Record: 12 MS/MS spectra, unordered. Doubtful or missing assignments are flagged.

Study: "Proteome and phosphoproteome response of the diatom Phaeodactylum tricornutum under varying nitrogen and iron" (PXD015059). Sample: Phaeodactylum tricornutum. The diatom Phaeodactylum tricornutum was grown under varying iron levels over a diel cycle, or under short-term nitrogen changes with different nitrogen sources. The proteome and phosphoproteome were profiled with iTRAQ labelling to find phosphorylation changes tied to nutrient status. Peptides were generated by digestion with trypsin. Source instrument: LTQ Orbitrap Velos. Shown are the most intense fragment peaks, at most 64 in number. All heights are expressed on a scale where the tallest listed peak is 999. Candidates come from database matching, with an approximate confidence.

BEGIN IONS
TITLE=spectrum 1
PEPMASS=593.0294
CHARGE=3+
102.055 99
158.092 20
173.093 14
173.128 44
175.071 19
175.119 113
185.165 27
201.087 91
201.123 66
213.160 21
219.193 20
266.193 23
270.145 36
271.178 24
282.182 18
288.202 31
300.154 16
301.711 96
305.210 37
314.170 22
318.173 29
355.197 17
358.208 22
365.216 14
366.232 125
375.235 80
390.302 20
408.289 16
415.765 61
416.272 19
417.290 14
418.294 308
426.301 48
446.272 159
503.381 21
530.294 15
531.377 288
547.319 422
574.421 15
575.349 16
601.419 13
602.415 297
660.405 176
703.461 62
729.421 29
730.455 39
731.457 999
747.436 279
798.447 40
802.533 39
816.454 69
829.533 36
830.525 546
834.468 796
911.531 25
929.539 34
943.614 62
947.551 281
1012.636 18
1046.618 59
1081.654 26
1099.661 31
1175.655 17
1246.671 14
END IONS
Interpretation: (itraq8)-LIAQ(deam)VISSLTASLR
Probability: 99%
Mods: an iTRAQ 8-plex tag on the N-terminus and deamidation on Q4
Monoisotopic mass: 1776.0664 Da
Share of listed intensity explained: 87%
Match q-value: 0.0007
Identified fragments:
* 158.092 = y1-NH3
* 173.093 = int. TA
* 173.128 = int. IS-CO
* 175.071 = int. SS
* 175.119 = y1
* 185.165 = int. VI-CO
* 201.087 = int. AQ(deam)
* 201.123 = int. IS
* 213.160 = int. VI
* 271.178 = y2-NH3
* 288.202 = y2
* 300.154 = int. AQ(deam)V
* 305.210 = intact tag
* 314.170 = int. IAQ(deam)
* 358.208 = y3-NH3
* 365.216 = y7-H2O²⁺
* 375.235 = y3
* 390.302 = a1
* 418.294 = b1
* 446.272 = y4
* 503.381 = a2
* 530.294 = y5-NH3
* 531.377 = b2
* 547.319 = y5
* 574.421 = a3
* 602.415 = b3
* 660.405 = y6
* 703.461 = a4
* 729.421 = y7-H2O
* 731.457 = b4
* 747.436 = y7
* 802.533 = a5
* 816.454 = y8-H2O
* 830.525 = b5
* 834.468 = y8
* 929.539 = y9-H2O
* 943.614 = b6
* 947.551 = y9
* 1012.636 = b7-H2O
* 1046.618 = y10
* 1099.661 = b8-H2O
* 1175.655 = y11

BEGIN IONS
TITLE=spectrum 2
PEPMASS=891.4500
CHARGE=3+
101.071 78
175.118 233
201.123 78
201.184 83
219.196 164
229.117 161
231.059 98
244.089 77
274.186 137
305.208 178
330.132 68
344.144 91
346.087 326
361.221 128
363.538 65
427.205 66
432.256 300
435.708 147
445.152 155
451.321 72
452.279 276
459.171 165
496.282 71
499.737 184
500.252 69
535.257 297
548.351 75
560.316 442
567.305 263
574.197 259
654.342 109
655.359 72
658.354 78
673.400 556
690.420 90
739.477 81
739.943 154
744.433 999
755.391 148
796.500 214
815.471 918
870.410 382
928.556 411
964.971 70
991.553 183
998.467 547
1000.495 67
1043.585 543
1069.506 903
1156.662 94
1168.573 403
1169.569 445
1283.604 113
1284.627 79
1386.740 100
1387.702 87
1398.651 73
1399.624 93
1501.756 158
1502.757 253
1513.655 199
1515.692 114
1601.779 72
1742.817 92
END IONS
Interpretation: (itraq8)-FDSTDQAVDDDLDLAALQASVR with an M+3 precursor
Probability: 99%
Mods: an iTRAQ 8-plex tag on the N-terminus
Monoisotopic mass: 2668.3135 Da
Share of listed intensity explained: 75%
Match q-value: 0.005
Identified fragments:
* 101.071 = imm Q
* 175.118 = y1
* 201.123 = int. DL-CO
* 229.117 = int. DL
* 231.059 = int. DD
* 274.186 = y2
* 344.144 = int. DDL
* 346.087 = int. DDD
* 361.221 = y3
* 432.256 = y4
* 445.152 = int. VDDD
* 452.279 = b1
* 459.171 = int. DDDL
* 560.316 = y5
* 567.305 = b2
* 654.342 = b3
* 673.400 = y6
* 744.433 = y7
* 755.391 = b4
* 815.471 = y8
* 870.410 = b5
* 928.556 = y9
* 998.467 = b6
* 1043.585 = y10
* 1069.506 = b7
* 1156.662 = y11
* 1168.573 = b8
* 1169.569 = b8 isotope
* 1283.604 = b9
* 1386.740 = y13
* 1398.651 = b10
* 1501.756 = y14
* 1502.757 = y14 isotope
* 1513.655 = b11

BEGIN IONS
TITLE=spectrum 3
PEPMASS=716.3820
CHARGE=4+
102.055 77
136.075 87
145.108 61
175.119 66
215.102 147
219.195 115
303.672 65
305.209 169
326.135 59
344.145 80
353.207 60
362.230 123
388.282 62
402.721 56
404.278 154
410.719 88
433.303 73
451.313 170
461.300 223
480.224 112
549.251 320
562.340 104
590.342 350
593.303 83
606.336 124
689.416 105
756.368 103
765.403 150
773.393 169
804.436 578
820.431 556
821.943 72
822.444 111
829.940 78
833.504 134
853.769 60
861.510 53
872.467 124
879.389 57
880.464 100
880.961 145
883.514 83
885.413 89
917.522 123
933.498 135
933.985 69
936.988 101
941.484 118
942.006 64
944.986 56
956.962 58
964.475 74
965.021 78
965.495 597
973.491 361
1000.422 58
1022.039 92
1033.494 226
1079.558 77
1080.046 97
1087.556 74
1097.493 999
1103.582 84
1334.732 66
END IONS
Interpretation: none found

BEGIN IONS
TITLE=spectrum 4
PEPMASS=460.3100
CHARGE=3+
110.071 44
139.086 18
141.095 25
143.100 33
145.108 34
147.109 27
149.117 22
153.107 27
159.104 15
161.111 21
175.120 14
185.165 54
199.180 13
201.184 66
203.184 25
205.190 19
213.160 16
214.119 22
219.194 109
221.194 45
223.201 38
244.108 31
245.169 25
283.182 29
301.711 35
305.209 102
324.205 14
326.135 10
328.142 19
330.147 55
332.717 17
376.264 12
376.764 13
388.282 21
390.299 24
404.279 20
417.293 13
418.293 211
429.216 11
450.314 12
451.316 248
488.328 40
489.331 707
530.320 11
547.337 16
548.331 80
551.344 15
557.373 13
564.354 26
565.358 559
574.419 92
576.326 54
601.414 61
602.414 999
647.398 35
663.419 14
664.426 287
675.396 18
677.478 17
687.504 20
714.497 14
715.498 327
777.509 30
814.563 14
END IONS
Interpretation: (itraq8)-LALIVNK(itraq8)
Probability: 98%
Mods: an iTRAQ 8-plex tag on the N-terminus and an iTRAQ 8-plex tag on K7
Monoisotopic mass: 1377.9169 Da
Share of listed intensity explained: 77%
Identified fragments:
* 185.165 = int. IV-CO
* 213.160 = int. IV
* 214.119 = int. VN
* 283.182 = y2²⁺
* 305.209 = intact tag
* 324.205 = y3-NH3²⁺
* 332.717 = y3²⁺
* 390.299 = a1
* 418.293 = b1
* 451.316 = y1
* 489.331 = b2
* 548.331 = y2-NH3
* 565.358 = y2
* 574.419 = a3
* 602.414 = b3
* 647.398 = y3-NH3
* 664.426 = y3
* 687.504 = a4
* 715.498 = b4
* 777.509 = y4
* 814.563 = b5

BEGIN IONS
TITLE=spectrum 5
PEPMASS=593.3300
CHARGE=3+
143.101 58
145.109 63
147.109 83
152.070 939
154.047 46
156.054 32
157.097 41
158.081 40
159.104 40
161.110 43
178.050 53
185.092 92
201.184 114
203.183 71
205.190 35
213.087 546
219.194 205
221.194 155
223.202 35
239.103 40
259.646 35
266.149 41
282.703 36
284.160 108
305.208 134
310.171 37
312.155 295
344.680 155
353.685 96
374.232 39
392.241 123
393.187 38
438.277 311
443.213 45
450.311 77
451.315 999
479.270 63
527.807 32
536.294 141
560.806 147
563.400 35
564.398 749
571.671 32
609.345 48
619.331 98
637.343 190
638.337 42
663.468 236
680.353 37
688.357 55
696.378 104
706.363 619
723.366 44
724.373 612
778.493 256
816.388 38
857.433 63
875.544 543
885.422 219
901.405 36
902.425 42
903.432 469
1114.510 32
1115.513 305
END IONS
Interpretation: unidentified

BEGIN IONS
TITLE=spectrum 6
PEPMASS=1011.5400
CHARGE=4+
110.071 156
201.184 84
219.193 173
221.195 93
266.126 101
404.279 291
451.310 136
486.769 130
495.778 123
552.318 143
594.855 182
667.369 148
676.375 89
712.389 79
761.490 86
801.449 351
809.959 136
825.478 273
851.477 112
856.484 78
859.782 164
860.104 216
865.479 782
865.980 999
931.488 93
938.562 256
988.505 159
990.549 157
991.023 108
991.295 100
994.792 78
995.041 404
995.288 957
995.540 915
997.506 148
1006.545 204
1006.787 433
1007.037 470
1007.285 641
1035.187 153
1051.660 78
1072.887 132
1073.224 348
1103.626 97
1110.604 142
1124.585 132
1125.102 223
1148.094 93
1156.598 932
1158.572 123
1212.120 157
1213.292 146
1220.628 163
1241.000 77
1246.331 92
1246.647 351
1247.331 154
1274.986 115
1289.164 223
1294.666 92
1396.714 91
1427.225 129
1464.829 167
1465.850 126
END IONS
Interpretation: (itraq8)-VANAGSSVLFTIHQPSSEIFNSFDHLILM(ox)NK(itraq8) with an M+2 precursor
Probability: 90%
Mods: an iTRAQ 8-plex tag on the N-terminus, oxidation on M29 and an iTRAQ 8-plex tag on K31
Monoisotopic mass: 4040.1291 Da
Share of listed intensity explained: 74%
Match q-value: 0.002
Identified fragments:
* 110.071 = imm H
* 266.126 = int. HQ
* 404.279 = b1
* 451.310 = y1
* 594.855 = y7²⁺
* 712.389 = y3
* 801.449 = b13²⁺
* 825.478 = y4
* 856.484 = b14-H2O²⁺
* 859.782 = y19³⁺
* 865.479 = b14²⁺
* 865.980 = b14²⁺ isotope
* 938.562 = y5
* 990.549 = b8
* 995.041 = precursor-CH4SO⁴⁺
* 995.288 = precursor-CH4SO⁴⁺ isotope
* 995.540 = precursor-CH4SO⁴⁺ 2nd isotope
* 997.506 = b25³⁺
* 1006.545 = precursor-H2O⁴⁺
* 1006.787 = precursor-NH3⁴⁺
* 1007.037 = precursor-NH3⁴⁺ isotope
* 1007.285 = precursor-NH3⁴⁺ 2nd isotope
* 1035.187 = b26³⁺
* 1051.660 = y6
* 1072.887 = b27³⁺
* 1073.224 = b27³⁺ isotope
* 1103.626 = b9
* 1148.094 = y17-NH3²⁺
* 1156.598 = y17²⁺
* 1212.120 = y18-NH3²⁺
* 1213.292 = y30³⁺
* 1220.628 = y18²⁺
* 1289.164 = y19²⁺
* 1427.225 = b24²⁺
* 1464.829 = b12

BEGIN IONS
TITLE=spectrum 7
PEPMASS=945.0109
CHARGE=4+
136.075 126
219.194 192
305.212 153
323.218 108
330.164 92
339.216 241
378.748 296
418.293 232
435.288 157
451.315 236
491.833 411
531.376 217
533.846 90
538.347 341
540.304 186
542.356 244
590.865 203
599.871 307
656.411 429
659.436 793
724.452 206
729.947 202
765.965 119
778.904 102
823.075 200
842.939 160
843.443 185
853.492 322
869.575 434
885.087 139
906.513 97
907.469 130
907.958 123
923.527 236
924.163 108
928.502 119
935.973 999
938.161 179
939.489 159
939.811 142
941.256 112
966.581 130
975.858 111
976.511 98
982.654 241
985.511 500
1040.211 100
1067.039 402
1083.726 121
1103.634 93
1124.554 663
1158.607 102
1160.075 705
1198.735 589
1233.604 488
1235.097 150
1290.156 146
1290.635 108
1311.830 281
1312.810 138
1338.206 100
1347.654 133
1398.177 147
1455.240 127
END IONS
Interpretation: (itraq8)-LLGAPLLTDLFADYVGESHDLEHLESVSK(itraq8)
Probability: 75%
Identified fragments:
* 136.075 = imm Y
* 305.212 = intact tag
* 330.164 = int. LTD
* 418.293 = b1
* 451.315 = y1
* 531.376 = b2
* 538.347 = y2
* 540.304 = int. PLLTD
* 659.436 = b4
* 724.452 = y4
* 842.939 = y12²⁺
* 843.443 = y12²⁺ isotope
* 853.492 = y5
* 869.575 = b6
* 907.469 = y13²⁺
* 935.973 = y14²⁺
* 966.581 = y6
* 976.511 = y15-H2O²⁺
* 982.654 = b7
* 985.511 = y15²⁺
* 1040.211 = y25³⁺
* 1067.039 = y16²⁺
* 1083.726 = b8
* 1103.634 = y7
* 1124.554 = y17²⁺
* 1160.075 = y18²⁺
* 1198.735 = b9
* 1233.604 = y19²⁺
* 1290.156 = y20²⁺
* 1311.830 = b10
* 1347.654 = y21²⁺
* 1398.177 = y22²⁺

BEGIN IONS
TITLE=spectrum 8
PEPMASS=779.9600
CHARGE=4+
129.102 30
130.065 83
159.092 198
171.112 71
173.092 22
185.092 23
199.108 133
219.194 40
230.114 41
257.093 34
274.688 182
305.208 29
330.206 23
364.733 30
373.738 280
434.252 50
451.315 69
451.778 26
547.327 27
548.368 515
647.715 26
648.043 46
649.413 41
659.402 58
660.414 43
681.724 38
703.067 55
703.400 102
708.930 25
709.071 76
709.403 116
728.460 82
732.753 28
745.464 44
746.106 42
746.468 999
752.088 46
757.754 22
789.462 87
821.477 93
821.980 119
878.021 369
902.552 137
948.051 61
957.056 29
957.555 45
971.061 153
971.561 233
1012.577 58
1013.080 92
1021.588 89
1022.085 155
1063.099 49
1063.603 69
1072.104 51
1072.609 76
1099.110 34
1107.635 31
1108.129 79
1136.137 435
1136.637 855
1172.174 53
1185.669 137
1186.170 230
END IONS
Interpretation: (itraq8)-ELIELPLRFPELWTTAGVPTPK(itraq8) with an M+1 precursor
Probability: 99%
Mods: an iTRAQ 8-plex tag on the N-terminus and an iTRAQ 8-plex tag on K22
Monoisotopic mass: 3114.7943 Da
Share of listed intensity explained: 84%
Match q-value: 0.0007
Identified fragments:
* 159.092 = imm W
* 171.112 = int. PT-CO
* 173.092 = int. TA
* 199.108 = int. PT
* 230.114 = int. TAG
* 274.688 = y2²⁺
* 364.733 = y4-H2O²⁺
* 373.738 = y4²⁺
* 434.252 = b1
* 451.315 = y1
* 451.778 = y6²⁺
* 548.368 = y2
* 649.413 = y3
* 660.414 = b3
* 728.460 = y4-H2O
* 746.468 = y4
* 789.462 = b4
* 821.477 = b11²⁺
* 821.980 = b11²⁺ isotope
* 878.021 = b12²⁺
* 902.552 = b5
* 971.061 = b13²⁺
* 971.561 = b13²⁺ isotope
* 1012.577 = b14-H2O²⁺
* 1013.080 = b14-NH3²⁺
* 1021.588 = b14²⁺
* 1022.085 = b14²⁺ isotope
* 1063.099 = b15-H2O²⁺
* 1063.603 = b15-NH3²⁺
* 1072.104 = b15²⁺
* 1072.609 = b15²⁺ isotope
* 1099.110 = b16-NH3²⁺
* 1107.635 = b16²⁺
* 1108.129 = b16²⁺ isotope
* 1136.137 = b17²⁺
* 1136.637 = b17²⁺ isotope
* 1185.669 = b18²⁺
* 1186.170 = b18²⁺ isotope

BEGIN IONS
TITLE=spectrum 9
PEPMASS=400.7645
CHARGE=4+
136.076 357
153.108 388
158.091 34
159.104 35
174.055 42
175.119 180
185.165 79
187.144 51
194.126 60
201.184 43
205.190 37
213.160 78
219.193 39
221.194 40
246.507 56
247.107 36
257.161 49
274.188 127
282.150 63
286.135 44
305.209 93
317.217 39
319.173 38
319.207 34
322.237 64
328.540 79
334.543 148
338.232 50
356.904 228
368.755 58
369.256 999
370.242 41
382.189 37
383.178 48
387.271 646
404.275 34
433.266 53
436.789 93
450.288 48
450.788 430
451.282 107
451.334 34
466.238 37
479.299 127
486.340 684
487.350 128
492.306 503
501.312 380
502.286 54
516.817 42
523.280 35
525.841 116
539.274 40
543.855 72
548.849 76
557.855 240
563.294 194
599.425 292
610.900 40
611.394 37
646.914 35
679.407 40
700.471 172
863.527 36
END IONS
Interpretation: (itraq8)-K(itraq8)YTLVLVR
Probability: 99%
Mods: an iTRAQ 8-plex tag on the N-terminus and an iTRAQ 8-plex tag on K1
Monoisotopic mass: 1599.0333 Da
Share of listed intensity explained: 63%
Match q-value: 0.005
Identified fragments:
* 136.076 = imm Y
* 158.091 = y1-NH3
* 175.119 = y1
* 185.165 = int. LV-CO
* 213.160 = int. LV
* 257.161 = y2-NH3
* 274.188 = y2
* 369.256 = b1²⁺
* 370.242 = y3-NH3
* 387.271 = y3
* 450.788 = b2²⁺
* 486.340 = y4
* 492.306 = b3-H2O²⁺
* 501.312 = b3²⁺
* 548.849 = b4-H2O²⁺
* 557.855 = b4²⁺
* 599.425 = y5
* 700.471 = y6
* 863.527 = y7

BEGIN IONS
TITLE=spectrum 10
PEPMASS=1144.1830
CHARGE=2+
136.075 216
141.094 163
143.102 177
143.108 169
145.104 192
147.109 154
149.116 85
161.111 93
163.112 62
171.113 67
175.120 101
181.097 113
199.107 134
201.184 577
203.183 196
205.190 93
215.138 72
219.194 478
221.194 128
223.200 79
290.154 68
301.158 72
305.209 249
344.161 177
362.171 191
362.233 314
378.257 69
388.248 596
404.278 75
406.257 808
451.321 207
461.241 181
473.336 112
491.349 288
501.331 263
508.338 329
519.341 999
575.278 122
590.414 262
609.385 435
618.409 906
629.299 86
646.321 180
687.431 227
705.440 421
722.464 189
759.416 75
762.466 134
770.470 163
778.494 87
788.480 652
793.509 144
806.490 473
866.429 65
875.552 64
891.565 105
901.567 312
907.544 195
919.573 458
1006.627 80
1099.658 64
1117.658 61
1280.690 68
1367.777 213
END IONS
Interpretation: (itraq8)-TLVSTLPTYVNALTGK(itraq8) with an M+1 precursor
Probability: 99%
Mods: an iTRAQ 8-plex tag on the N-terminus and an iTRAQ 8-plex tag on K16
Monoisotopic mass: 2285.3456 Da
Share of listed intensity explained: 66%
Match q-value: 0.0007
Identified fragments:
* 136.075 = imm Y
* 171.113 = int. PT-CO
* 181.097 = int. PT-H2O
* 199.107 = int. PT
* 215.138 = int. TL
* 305.209 = intact tag
* 344.161 = int. PTY-H2O
* 362.171 = int. PTY
* 406.257 = b1
* 451.321 = y1
* 491.349 = a2
* 501.331 = b2-H2O
* 508.338 = y2
* 519.341 = b2
* 575.278 = int. PTYVN
* 590.414 = a3
* 609.385 = y3
* 618.409 = b3
* 646.321 = int. PTYVNA
* 687.431 = b4-H2O
* 705.440 = b4
* 722.464 = y4
* 778.494 = a5
* 788.480 = b5-H2O
* 793.509 = y5
* 806.490 = b5
* 901.567 = b6-H2O
* 907.544 = y6
* 919.573 = b6
* 1006.627 = y7
* 1099.658 = b8-H2O
* 1117.658 = b8
* 1367.777 = y10

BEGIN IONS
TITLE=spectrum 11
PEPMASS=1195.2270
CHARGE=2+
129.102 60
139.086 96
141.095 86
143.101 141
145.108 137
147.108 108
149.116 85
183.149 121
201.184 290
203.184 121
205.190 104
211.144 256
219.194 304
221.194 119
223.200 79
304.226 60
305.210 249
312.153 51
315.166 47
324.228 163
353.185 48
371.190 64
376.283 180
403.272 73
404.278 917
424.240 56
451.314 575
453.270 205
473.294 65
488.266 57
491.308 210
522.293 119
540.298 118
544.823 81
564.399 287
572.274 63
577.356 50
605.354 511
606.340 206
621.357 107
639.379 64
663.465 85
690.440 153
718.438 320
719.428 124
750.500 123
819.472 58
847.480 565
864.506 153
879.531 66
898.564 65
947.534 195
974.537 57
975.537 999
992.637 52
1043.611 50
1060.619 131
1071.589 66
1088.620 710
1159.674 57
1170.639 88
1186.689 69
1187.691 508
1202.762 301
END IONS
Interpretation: (itraq8)-VSNLQ(deam)QLVPLLESVIK(itraq8)
Probability: 95%
Mods: an iTRAQ 8-plex tag on the N-terminus, deamidation on Q5 and an iTRAQ 8-plex tag on K16
Monoisotopic mass: 2388.4453 Da
Share of listed intensity explained: 67%
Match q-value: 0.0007
Identified fragments:
* 183.149 = int. PL-CO
* 211.144 = int. PL
* 305.210 = intact tag
* 315.166 = int. SNL
* 324.228 = int. PLL
* 371.190 = int. LQ(deam)Q
* 376.283 = a1
* 404.278 = b1
* 451.314 = y1
* 453.270 = int. PLLE
* 491.308 = b2
* 540.298 = int. PLLES
* 564.399 = y2
* 577.356 = a3
* 605.354 = b3
* 663.465 = y3
* 690.440 = a4
* 718.438 = b4
* 750.500 = y4
* 847.480 = b5
* 975.537 = b6
* 1060.619 = a7
* 1071.589 = b7-NH3
* 1088.620 = b7
* 1187.691 = b8
* 1202.762 = y8

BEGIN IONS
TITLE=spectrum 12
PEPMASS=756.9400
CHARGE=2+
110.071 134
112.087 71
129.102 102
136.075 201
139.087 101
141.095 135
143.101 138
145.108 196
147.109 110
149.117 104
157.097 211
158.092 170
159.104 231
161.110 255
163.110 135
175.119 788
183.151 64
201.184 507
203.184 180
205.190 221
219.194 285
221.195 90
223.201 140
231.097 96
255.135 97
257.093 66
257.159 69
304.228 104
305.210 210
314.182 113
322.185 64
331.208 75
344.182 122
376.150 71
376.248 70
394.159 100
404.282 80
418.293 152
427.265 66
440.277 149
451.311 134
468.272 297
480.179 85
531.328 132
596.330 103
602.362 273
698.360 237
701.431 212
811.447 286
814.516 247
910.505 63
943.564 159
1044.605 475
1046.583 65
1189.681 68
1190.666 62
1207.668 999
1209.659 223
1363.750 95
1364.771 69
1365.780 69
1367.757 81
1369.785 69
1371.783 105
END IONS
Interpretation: (itraq8)-YTELVASLGVR with an M+1 precursor
Probability: 99%
Mods: an iTRAQ 8-plex tag on the N-terminus
Monoisotopic mass: 1510.8662 Da
Share of listed intensity explained: 41%
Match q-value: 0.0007
Identified fragments:
* 112.087 = imm R-NH3
* 136.075 = imm Y
* 158.092 = y1-NH3
* 175.119 = y1
* 257.159 = y2-NH3
* 305.210 = intact tag
* 314.182 = y3-NH3
* 331.208 = y3
* 344.182 = int. TEL
* 427.265 = y4-NH3
* 440.277 = a1
* 468.272 = b1
* 531.328 = y5
* 602.362 = y6
* 698.360 = b3
* 701.431 = y7
* 811.447 = b4
* 814.516 = y8
* 910.505 = b5
* 943.564 = y9
* 1044.605 = y10